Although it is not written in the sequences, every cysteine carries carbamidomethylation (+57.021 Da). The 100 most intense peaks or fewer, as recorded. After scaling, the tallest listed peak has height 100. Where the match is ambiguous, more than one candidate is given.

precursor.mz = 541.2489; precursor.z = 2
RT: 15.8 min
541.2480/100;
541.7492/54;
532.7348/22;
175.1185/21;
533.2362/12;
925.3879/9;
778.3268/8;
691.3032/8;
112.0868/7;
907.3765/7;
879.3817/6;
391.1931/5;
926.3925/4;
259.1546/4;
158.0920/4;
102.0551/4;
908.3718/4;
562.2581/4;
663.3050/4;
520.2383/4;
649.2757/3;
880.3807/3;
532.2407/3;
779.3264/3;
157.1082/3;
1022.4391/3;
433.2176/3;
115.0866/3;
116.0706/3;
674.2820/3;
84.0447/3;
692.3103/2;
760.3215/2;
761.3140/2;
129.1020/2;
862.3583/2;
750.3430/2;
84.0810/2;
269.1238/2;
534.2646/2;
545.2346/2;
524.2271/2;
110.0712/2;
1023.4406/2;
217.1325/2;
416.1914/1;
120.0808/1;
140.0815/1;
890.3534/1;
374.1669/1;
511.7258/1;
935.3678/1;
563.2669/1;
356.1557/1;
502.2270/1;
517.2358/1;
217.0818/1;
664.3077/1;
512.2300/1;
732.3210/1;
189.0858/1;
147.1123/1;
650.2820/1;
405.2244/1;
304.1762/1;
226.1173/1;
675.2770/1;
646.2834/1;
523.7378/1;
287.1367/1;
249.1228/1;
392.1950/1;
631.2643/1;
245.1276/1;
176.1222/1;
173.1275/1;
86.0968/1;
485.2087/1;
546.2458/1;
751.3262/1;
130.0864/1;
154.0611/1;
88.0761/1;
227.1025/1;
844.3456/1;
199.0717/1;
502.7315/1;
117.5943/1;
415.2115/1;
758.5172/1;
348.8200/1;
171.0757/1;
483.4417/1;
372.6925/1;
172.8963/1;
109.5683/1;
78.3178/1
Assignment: RFEEESER - 0.99
Elemental formula: C44H68N14O18 | Theoretical neutral mass: 1080.4836 Da | Backbone bonds with an ion: 7 of 7 | Organism: Mytilus edulis | Order taken from the database: none
Annotated peaks: Imm-E-H2O at 84.0447, Imm-E at 102.0551, Imm-R-NH3 at 112.0868, Imm-F at 120.0808, y1-H2O at 157.1082, y1-NH3 at 158.0920, y1 at 175.1185, y1 M+1 at 176.1222, int. ES-CO at 189.0858, int. ES-H2O at 199.0717, int. ES at 217.0818, y2-NH3 at 287.1367, b2 at 304.1762, y3-NH3 at 374.1669, y3 at 391.1931, y3 M+1 at 392.1950, a3 at 405.2244, b3-H2O at 415.2115, b3-NH3 at 416.1914, b3 at 433.2176, y4-H2O at 502.2270, y4 at 520.2383, p-H2O++ at 532.2407, p-NH3++ at 532.7348, p-NH3++ M+1 at 533.2362, a4 at 534.2646, p++ at 541.2480, p++ M+1 at 541.7492, b4-NH3 at 545.2346, b4 at 562.2581, b4 M+1 at 563.2669, y5-H2O at 631.2643, y5 at 649.2757, y5 M+1 at 650.2820, a5 at 663.3050, a5 M+1 at 664.3077, b5-NH3 at 674.2820, b5 at 691.3032, b5 M+1 at 692.3103, a6 at 750.3430, b6-H2O at 760.3215, b6-NH3 at 761.3140, b6 at 778.3268, b6 M+1 at 779.3264, a7 at 879.3817, a7 M+1 at 880.3807, b7-NH3 at 890.3534, b7 at 907.3765, b7 M+1 at 908.3718, y7 at 925.3879, y7 M+1 at 926.3925

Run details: The sample originates from Mytilus edulis. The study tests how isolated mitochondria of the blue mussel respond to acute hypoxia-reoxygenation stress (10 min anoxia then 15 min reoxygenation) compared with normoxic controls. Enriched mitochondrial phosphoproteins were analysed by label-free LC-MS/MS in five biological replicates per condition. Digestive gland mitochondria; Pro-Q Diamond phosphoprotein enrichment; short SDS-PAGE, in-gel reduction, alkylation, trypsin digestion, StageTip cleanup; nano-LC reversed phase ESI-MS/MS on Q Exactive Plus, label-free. Conditions of this sample: material: digestive gland mitochondria; extract: phosphoprotein enrichment; treatment: normoxic control. Peptides were produced with trypsin as the protease.